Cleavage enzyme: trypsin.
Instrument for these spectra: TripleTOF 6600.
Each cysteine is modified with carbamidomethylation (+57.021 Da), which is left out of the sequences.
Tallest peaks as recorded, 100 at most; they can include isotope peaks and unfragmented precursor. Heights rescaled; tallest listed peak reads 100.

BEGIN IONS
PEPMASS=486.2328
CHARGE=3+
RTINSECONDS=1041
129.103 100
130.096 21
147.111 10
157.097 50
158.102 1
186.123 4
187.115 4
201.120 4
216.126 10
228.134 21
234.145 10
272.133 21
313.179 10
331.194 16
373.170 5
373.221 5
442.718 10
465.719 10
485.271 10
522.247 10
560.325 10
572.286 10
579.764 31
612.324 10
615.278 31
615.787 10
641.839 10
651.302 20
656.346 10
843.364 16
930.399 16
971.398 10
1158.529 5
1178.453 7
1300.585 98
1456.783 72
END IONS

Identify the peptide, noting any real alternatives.
GVAADISHCNTPSK
Estimated confidence: 99%

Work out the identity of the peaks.
147.111 = y1 | 234.145 = y2 | 331.194 = y3 | 843.364 = y7 | 930.399 = y8 | 522.247 = y9++ | 1158.529 = y10 | 579.764 = y10++ | 615.278 = y11++ | 1300.585 = y12 | 157.097 = b2 | 228.134 = b3 | 313.179 = y3-H2O | 129.103 = a2 | 201.120 = int. IS | 158.102 = b2 isotope

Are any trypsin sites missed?
None present.

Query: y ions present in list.
y1, y2, y3, y7, y8, y9, y10, y11 and y12.

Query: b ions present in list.
b2 and b3.